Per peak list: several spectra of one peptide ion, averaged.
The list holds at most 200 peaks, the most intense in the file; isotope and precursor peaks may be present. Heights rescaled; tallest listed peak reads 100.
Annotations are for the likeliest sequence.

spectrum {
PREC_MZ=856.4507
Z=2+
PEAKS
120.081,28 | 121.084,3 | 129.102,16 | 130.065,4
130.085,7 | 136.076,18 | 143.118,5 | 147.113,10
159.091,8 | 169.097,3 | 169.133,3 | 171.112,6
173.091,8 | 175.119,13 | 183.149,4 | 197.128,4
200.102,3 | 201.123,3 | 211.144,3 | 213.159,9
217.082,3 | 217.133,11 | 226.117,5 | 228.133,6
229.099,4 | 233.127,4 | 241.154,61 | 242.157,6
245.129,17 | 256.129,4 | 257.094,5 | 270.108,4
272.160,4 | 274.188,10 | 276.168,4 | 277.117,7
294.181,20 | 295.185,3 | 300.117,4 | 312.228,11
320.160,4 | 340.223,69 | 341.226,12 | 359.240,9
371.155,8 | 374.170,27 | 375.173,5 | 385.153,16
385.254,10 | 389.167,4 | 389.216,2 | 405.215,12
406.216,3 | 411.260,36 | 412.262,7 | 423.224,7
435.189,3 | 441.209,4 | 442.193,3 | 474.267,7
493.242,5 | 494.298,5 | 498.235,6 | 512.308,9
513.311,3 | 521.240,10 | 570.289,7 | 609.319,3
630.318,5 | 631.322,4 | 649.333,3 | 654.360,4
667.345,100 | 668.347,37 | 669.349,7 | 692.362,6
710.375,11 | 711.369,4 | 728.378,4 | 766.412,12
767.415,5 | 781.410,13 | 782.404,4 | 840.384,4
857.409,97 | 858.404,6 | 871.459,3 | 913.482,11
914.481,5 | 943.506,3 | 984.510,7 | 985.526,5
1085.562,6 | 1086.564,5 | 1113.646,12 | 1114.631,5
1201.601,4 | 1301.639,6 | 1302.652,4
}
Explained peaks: 147.113 is y1, 294.181 is y2, 423.224 is y3, 570.289 is y4, 667.345 is y5, 766.412 is y6, 913.482 is y7, 984.510 is y8, 1085.562 is y9, 1301.639 is y11, 241.154 is b2, 340.223 is b3, 411.260 is b4, 512.308 is b5, 728.378 is b7, 129.102 is y1-H2O, 130.085 is y1-NH3, 276.168 is y2-H2O, 405.215 is y3-H2O, 649.333 is y5-H2O, 494.298 is b5-H2O, 609.319 is b6-H2O, 710.375 is b7-H2O, 781.410 is b8-H2O, 213.159 is a2, 312.228 is a3, 143.118 is int VA-CO, 169.133 is int VP-CO, 171.112 is int VA, 173.091 is int AT, 197.128 is int VP, 217.082 is int TD, 217.133 is int PF-CO, 245.129 is int PF, 272.160 is int VAT, 277.117 is int FE, 320.160 is int TAF, 374.170 is int PFE, 389.167 is int ATDT, 435.189 is int DTAF, 521.240 is int PFEF, 120.081 is imm. F, 121.084 is imm. F 13C, 242.157 is b2 13C, 295.185 is y2 13C, 341.226 is b3 13C, 375.173 is int PFE 13C, 406.216 is y3-H2O 13C, 412.262 is b4 13C, 513.311 is b5 13C, 668.347 is y5 13C, 669.349 is y5 13C2, 711.369 is b7-H2O 13C, 767.415 is y6 13C, 782.404 is b8-H2O 13C, 914.481 is y7 13C, 985.526 is y8 13C, 1086.564 is y9 13C, 1302.652 is y11 13C
Top candidate: (fo)-LVVATDTAFVPFEFK (confidence 99%)
Modified residues: formylation on the N-terminus
Calculated mass: 1710.8869 Da
Cleavages seen: 13 of 14
Protein match: Glutamine-binding periplasmic protein (glnH, P0AEQ3)
Position in protein: 27-41
Stretches of unproven order: L1-V2

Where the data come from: The sample is from Escherichia coli. Fragmented using HCD.